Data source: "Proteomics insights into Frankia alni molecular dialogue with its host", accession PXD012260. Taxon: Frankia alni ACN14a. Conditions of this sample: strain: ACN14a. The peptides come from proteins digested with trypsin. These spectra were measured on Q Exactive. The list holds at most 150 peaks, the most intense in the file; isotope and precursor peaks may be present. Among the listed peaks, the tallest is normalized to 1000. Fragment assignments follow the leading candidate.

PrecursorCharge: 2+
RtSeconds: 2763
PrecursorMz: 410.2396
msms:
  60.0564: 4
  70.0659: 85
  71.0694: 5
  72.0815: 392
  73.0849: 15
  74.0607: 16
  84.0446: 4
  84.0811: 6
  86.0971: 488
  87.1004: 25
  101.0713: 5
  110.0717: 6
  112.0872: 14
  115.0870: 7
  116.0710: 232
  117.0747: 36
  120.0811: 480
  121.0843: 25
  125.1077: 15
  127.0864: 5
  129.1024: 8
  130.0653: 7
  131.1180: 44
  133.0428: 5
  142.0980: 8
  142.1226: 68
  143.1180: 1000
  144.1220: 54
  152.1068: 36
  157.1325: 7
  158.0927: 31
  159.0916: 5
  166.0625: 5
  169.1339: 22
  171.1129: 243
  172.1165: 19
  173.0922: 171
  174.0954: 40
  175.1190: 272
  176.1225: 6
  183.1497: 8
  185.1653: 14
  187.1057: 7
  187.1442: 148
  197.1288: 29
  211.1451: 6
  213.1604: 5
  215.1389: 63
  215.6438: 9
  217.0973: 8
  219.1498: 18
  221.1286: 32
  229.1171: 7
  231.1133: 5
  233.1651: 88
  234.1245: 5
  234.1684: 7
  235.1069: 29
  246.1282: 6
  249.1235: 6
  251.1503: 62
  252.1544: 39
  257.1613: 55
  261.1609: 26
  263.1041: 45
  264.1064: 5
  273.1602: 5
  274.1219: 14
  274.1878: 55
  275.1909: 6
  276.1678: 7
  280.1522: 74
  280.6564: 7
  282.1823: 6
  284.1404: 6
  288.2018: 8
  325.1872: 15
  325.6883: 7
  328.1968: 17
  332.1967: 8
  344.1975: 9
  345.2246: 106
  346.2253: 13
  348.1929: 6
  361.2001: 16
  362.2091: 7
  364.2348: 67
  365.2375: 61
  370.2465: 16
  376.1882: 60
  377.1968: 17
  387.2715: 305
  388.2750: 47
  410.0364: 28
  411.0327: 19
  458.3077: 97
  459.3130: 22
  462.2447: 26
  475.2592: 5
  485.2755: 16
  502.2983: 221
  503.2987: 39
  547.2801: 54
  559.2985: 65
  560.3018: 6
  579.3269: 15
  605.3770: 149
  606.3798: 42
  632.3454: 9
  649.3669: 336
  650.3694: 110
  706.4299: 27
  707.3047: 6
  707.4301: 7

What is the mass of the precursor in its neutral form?
First m/z − 1.00728, then × 2: 818.465 Da.

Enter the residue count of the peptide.
7 residues in total.

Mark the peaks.
175.12 [y1 +R], 274.19 [y2 +V], 387.27 [y3 +L], 502.30 [y4 +D], 649.37 [y5 +F], 325.19 [y5^2+], 171.11 [b2 +AV], 158.09 [y1-17], 257.16 [y2-17], 370.25 [y3-17], 485.28 [y4-17], 632.35 [y5-17], 143.12 [a2], 185.17 [LV-28 internal], 213.16 [LV internal], 229.12 [DL internal], 235.11 [FD-28 internal], 263.10 [FD internal], 376.19 [FDL internal], 72.08 [imm V], 86.10 [imm L/I], 112.09 [imm R-17], 120.08 [imm F], 73.08 [imm V iso1], 87.10 [imm L/I iso1], 121.08 [imm F iso1], 144.12 [a2 iso1], 172.12 [b2 iso1], 176.12 [y1 iso1], 264.11 [FD internal iso1], 275.19 [y2 iso1], 325.69 [y5^2+ iso1], 388.28 [y3 iso1], 503.30 [y4 iso1], 650.37 [y5 iso1]

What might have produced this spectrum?
AVFDLVR, 99%

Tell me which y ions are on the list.
y1, y2, y3, y4 and y5.

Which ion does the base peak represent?
m/z 143.1180 is a2: the first 2 residues (AV), charge 1+, minus CO.

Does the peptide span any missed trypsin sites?
The peptide contains none.

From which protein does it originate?
Cytosolic nonspecific dipeptidase (Glutamate carboxypeptidase-like protein 1) (FRAAL3240, Q0RKS1), residues 338 to 344.